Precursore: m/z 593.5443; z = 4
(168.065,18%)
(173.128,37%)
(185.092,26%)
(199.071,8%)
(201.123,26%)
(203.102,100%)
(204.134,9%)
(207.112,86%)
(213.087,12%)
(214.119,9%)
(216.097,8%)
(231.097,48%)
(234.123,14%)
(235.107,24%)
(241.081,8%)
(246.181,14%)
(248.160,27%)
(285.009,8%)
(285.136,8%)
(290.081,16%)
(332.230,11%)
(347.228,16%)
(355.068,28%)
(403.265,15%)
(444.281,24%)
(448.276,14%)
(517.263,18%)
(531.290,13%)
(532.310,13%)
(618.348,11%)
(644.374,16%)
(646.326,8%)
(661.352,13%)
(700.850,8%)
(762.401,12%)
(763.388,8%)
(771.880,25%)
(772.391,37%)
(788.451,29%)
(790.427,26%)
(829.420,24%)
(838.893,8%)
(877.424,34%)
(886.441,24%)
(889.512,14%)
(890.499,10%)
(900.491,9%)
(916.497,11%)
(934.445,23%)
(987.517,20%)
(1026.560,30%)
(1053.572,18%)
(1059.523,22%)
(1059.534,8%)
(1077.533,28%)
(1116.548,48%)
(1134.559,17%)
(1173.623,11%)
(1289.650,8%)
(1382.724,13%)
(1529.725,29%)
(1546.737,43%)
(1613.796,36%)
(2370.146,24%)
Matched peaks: 332.230 = y2; 403.265 = y3; 532.310 = y4; 661.352 = y5; 762.401 = y6; 771.880 = y13++; 829.420 = b7; 877.424 = y7; 934.445 = y8; 1059.523 = b9-H2O; 1077.533 = b9; 1613.796 = y14
Potential peptides:
#1 KLYHSEAFTVNFGDTEEAK(+57.02)K, 0.40
#2 KLYHSEAFTVNFGDTEEAKK(+57.02), 0.35
Too few site-determining ions to place the modification firmly.
Precursor neutral mass: 2370.148 Da

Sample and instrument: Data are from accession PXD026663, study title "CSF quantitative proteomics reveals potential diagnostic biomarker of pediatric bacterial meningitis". Origin (species): Homo sapiens. Sample details: material: cerebrospinal fluid. Enzyme: trypsin. Acquired on Q Exactive. Note that fragments of known charge are reported as if singly charged.